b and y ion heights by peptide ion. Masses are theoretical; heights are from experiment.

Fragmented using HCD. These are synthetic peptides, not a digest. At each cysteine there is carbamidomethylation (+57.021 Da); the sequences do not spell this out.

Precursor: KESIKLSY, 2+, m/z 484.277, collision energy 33
MZ=269.113 h=100 label=y2
MZ=182.081 h=94 label=y1
MZ=510.292 h=50 label=y4
MZ=710.408 h=42 label=y6
MZ=458.261 h=36 label=b4
MZ=839.451 h=31 label=y7
MZ=586.356 h=28 label=b5
MZ=258.145 h=19 label=b2
MZ=393.740 h=17 label=b7^2
MZ=699.440 h=17 label=b6
MZ=350.224 h=8 label=b6^2
MZ=623.376 h=8 label=y5
MZ=786.472 h=8 label=b7
MZ=345.177 h=6 label=b3
MZ=382.197 h=6 label=y3

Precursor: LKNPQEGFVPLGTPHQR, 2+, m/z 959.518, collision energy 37
MZ=905.495 h=100 label=y8
MZ=1208.653 h=26 label=y11
MZ=537.289 h=24 label=y4
MZ=356.229 h=20 label=b3
MZ=1562.807 h=19 label=y14
MZ=1004.564 h=18 label=y9
MZ=1337.696 h=16 label=y12
MZ=242.186 h=13 label=b2
MZ=175.119 h=12 label=y1
MZ=695.358 h=10 label=y6
MZ=1151.632 h=7 label=y10
MZ=303.178 h=4 label=y2
MZ=781.907 h=4 label=y14^2
MZ=808.442 h=4 label=y7
MZ=638.337 h=3 label=y5
MZ=440.236 h=2 label=y3
MZ=710.383 h=2 label=b6
MZ=1465.755 h=2 label=y13

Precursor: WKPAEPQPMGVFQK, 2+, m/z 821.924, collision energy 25
MZ=1328.667 h=100 label=y12
MZ=664.837 h=51 label=y12^2
MZ=315.182 h=41 label=b2
MZ=1031.534 h=38 label=y9
MZ=806.423 h=13 label=y7
MZ=612.314 h=10 label=b5
MZ=728.884 h=8 label=y13^2
MZ=422.240 h=6 label=y3
MZ=1231.614 h=4 label=y11
MZ=147.113 h=3 label=y1
MZ=516.271 h=3 label=y9^2
MZ=578.330 h=3 label=y5
MZ=837.425 h=3 label=b7
MZ=1160.577 h=3 label=y10
MZ=1221.609 h=3 label=b11
MZ=1368.677 h=3 label=b12
MZ=275.171 h=2 label=y2
MZ=483.271 h=1 label=b4
MZ=521.308 h=1 label=y4
MZ=580.792 h=1 label=y10^2
MZ=611.308 h=1 label=b11^2
MZ=1496.735 h=1 label=b13

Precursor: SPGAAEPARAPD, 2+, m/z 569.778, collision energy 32
MZ=626.326 h=100 label=y6
MZ=826.405 h=50 label=y8
MZ=526.262 h=36 label=y11^2
MZ=954.464 h=36 label=y10
MZ=242.114 h=34 label=b3
MZ=755.368 h=28 label=y7
MZ=313.151 h=25 label=b4
MZ=185.092 h=18 label=b2
MZ=384.188 h=14 label=b5
MZ=897.442 h=14 label=y9
MZ=513.230 h=13 label=b6
MZ=231.098 h=11 label=y2
MZ=313.666 h=5 label=y6^2
MZ=302.135 h=3 label=y3
MZ=454.733 h=3 label=b10^2
MZ=458.236 h=3 label=y4
MZ=529.273 h=3 label=y5
MZ=908.458 h=3 label=b10
MZ=419.214 h=2 label=b9^2
MZ=837.421 h=2 label=b9